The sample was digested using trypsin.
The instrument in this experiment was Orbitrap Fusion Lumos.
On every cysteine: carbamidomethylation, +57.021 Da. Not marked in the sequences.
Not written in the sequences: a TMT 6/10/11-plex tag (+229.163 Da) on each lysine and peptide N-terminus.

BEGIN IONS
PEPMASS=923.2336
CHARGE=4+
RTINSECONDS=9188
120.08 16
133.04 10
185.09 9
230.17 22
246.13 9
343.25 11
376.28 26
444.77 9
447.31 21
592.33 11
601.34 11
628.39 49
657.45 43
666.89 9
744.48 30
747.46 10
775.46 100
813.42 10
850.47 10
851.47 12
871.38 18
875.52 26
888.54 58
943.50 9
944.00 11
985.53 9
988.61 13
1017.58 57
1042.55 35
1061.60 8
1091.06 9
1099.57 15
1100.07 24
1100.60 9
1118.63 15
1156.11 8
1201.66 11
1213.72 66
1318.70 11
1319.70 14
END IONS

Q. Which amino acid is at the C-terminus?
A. Lysine (K).

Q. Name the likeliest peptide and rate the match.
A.
- LVGEFLETTCINPTFICDHPQIMSPLAK 0.99

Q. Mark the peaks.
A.
120.08	immonium F
133.04	immonium C(cam)
185.09	internal SP
230.17	intact tag
343.25	b1
376.28	y1
447.31	y2
628.39	b4
657.45	y4
666.89	y10-H2O 2+
744.48	y5
747.46	a5
775.46	b5
813.42	y12 2+
875.52	y6
888.54	b6
943.50	y14 2+
944.00	y14 2+ isotope
988.61	y7
1017.58	b7
1042.55	y16 2+
1091.06	y17-NH3 2+
1099.57	y17 2+
1100.07	y17 2+ isotope
1118.63	b8
1156.11	y18 2+
1201.66	b9-H2O
1213.72	y9

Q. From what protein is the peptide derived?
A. Lysine--tRNA ligase (KARS1, A0ABI7W7T6), residues 475 to 502.